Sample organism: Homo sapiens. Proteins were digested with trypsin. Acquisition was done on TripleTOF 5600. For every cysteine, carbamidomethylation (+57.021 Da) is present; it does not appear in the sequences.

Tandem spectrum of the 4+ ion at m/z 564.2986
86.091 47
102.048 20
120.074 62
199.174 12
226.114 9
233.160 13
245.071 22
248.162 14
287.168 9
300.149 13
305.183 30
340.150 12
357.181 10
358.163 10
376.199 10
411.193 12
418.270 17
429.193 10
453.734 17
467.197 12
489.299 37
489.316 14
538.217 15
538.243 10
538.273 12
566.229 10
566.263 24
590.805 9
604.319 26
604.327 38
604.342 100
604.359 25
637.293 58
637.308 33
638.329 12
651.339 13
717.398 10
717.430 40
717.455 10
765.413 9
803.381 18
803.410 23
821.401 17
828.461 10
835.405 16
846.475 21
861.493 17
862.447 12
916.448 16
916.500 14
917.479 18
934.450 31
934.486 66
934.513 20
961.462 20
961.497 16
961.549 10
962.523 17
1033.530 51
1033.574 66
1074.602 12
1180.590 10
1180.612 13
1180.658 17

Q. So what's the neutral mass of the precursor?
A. With 1.00728 as the proton mass, (m/z − 1.00728) × 4 = 2253.165 Da.

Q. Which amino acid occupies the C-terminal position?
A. Residue: lysine (K).

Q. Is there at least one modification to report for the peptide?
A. The answer is no.

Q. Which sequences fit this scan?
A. VAEEHAPSIVFIDEIDAIGTK (99%)

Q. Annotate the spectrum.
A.
* 637.293 = b6
* 1033.530 = b10
* 604.327 = y6
* 489.299 = y5
* 934.450 = b9
* 305.183 = y3
* 566.263 = b5
* 803.381 = b8-H2O
* 418.270 = y4
* 961.497 = y9
* 916.448 = b9-H2O
* 248.162 = y2
* 300.149 = b3
* 411.193 = b8++
* 340.150 = internal IDE-H2O
* 638.329 = b12-H2O++
* 358.163 = internal IDE
* 1180.590 = b11
* 717.398 = y13++
* 828.461 = y8-H2O
* 429.193 = b4
* 590.805 = b11++
* 287.168 = y3-H2O

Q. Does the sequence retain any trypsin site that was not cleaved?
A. It has none.

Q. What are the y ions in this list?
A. y2, y3, y4, y5, y6, y9 and y13.

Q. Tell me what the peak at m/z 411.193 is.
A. m/z 411.193 is b8++: the first 8 residues (VAEEHAPS), charge 2+.

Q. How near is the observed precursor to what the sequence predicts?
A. A theoretical m/z of 564.2955 puts the error at +5.5 ppm.